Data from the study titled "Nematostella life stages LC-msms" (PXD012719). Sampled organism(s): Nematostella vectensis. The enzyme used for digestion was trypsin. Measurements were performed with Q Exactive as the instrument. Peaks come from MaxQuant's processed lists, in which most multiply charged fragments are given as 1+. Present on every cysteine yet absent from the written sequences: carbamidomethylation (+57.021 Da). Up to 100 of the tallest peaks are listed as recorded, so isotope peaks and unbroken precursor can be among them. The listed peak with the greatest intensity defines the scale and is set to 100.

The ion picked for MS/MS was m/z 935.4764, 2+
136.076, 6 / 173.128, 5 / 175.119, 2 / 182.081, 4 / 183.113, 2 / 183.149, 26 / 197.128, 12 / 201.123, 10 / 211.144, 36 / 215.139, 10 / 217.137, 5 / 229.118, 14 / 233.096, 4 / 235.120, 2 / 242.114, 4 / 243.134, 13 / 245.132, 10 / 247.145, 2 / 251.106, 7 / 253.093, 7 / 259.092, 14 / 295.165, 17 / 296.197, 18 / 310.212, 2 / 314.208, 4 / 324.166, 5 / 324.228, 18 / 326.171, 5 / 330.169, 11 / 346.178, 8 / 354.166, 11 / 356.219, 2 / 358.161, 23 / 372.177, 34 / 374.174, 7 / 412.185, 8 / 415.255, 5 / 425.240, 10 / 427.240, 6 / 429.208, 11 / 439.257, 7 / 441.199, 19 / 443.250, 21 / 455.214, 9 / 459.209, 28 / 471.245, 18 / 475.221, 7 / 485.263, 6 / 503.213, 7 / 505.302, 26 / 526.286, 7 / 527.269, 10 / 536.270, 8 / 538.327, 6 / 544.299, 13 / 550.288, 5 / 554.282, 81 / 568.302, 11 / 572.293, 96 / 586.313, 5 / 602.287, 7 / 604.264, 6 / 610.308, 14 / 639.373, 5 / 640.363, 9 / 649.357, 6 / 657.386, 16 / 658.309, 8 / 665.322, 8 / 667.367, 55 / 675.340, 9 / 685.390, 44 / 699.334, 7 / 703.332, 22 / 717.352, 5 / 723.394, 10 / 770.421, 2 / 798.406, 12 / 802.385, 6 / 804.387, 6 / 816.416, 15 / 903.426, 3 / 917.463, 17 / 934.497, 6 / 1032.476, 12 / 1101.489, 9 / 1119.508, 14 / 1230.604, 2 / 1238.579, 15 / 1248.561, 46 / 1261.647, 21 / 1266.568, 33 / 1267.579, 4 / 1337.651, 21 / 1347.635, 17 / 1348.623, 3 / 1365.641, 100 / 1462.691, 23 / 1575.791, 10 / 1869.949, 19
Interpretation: HDAEIVHTESFVPILY
Reliability: 99%
Mods: none
Formula: C87H128N20O26
Calculated mass: 1868.9309 Da
Precursor error: +3.9 ppm
Bond coverage: 11 of 15
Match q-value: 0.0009
Precursor neutral mass: 1868.938 Da
Termini: one end was not made by the enzyme
Residues the ladder does not order: H1-D2, A3-V6
Ion assignments:
y1: 182.081
y2: 295.165
y4: 505.302
b2: 253.093
b6: 665.322
b7: 802.385
b8: 903.426
b9: 1032.476
b10: 1119.508
b11: 1266.568
b12: 1365.641
b13: 1462.691
b14: 1575.791
b10-H2O: 1101.489
b11-H2O: 1248.561
b12-H2O: 1347.635
a11: 1238.579
a12: 1337.651
p: 1869.949
int. VPI: 310.212
int. PIL: 324.228
immonium Y: 136.076
b11 iso1: 1267.579